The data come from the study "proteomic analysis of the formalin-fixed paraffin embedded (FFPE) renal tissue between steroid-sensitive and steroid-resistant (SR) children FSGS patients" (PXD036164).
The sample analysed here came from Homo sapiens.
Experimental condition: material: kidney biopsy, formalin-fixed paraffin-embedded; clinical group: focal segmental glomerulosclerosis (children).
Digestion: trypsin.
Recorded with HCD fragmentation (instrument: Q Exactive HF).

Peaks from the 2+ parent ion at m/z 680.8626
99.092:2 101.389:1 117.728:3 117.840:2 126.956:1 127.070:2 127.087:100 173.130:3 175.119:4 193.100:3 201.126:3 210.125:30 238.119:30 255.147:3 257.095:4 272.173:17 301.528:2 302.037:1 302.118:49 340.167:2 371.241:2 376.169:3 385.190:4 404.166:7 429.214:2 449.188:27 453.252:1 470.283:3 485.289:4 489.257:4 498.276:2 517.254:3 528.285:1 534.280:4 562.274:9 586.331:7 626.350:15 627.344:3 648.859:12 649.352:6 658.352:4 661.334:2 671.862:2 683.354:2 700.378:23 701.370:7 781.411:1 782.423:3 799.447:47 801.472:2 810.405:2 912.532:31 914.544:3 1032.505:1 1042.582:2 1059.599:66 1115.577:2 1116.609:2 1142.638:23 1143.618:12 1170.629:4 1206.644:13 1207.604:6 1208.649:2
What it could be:
1. [Carbamidomethyl]-PM[Oxidation]FIVNTNVPR (80%)
Peak labels: y1 at 175.119, y2 at 272.173, y3 at 371.241, y4 at 485.289, y5 at 586.331, y6 at 700.378, y7 at 799.447, y8 at 912.532, y9 at 1059.599, y10 at 1206.644, b2 at 302.118, b3 at 449.188, b4 at 562.274, b5 at 661.334, y2-17 at 255.147, y6-17 at 683.354, y7-17 at 782.423, y9-17 at 1042.582, y10-64 at 1142.638, b2-64 at 238.119, b3-64 at 385.190, b4-64 at 498.276, a1 at 127.087, a4 at 534.280, precursor-64^2 at 648.859, precursor-18^2 at 671.862, int. VNTN at 429.214